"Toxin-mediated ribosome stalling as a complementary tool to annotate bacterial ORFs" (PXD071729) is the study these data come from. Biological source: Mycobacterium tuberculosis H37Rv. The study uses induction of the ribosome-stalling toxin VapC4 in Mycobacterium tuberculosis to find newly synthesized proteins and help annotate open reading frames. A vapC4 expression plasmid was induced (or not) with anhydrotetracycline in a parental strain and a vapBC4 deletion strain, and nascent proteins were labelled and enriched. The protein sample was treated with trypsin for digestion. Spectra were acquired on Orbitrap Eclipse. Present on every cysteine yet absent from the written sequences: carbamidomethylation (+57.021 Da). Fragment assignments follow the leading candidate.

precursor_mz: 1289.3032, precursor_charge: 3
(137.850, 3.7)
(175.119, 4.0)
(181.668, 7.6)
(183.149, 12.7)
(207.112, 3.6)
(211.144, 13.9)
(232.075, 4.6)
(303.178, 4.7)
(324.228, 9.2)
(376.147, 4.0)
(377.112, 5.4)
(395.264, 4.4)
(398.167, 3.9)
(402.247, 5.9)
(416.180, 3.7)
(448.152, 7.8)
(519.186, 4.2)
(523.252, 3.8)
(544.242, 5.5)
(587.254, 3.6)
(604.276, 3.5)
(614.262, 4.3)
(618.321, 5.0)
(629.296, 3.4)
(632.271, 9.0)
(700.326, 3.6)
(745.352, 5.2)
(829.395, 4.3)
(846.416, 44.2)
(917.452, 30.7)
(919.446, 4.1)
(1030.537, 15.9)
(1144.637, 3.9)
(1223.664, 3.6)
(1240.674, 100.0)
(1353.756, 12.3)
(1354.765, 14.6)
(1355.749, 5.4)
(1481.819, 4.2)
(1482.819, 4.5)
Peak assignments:
- 175.12: y1 +R
- 303.18: y3 +AG
- 402.25: y4 +V
- 618.32: y6 +SE
- 846.42: y8 +PM
- 917.45: y9 +A
- 1030.54: y10 +L
- 1240.67: y12 +PL
- 1353.76: y13 +L
- 1481.82: y15 +GA
- 232.08: b2 +AC
- 448.15: b4 +TD
- 519.19: b5 +A
- 632.27: b6 +L
- 745.35: b7 +L
- 829.40: y8-17
- 614.26: b6-18
- 604.28: a6
- 183.15: internal LP-28
- 211.14: internal LP
- 324.23: internal LPL
- 377.11: internal CTD
- 395.26: internal ALPL
- 416.18: internal QTAD
- 544.24: internal PMSEV
- 1354.77: y13 isotope
- 1482.82: y15 isotope
Matches: {"ACTDALLDSGTTSIAYETVQTADGALPLLAPMSEVAGR": "fairly high"}
Calculated mass: 3864.8761 Da; Precursor error: +3.0 ppm; Explained intensity: 86%; Backbone bonds with an ion: 15 of 37; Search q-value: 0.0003; Source protein: Alanine dehydrogenase (ald, P9WQB1); Organism: Mycobacterium tuberculosis; Residues the ladder does not order: A1-C2, T3-D4, D8-D23, G24-A25, P27-L28, P31-M32, S33-E34, A36-G37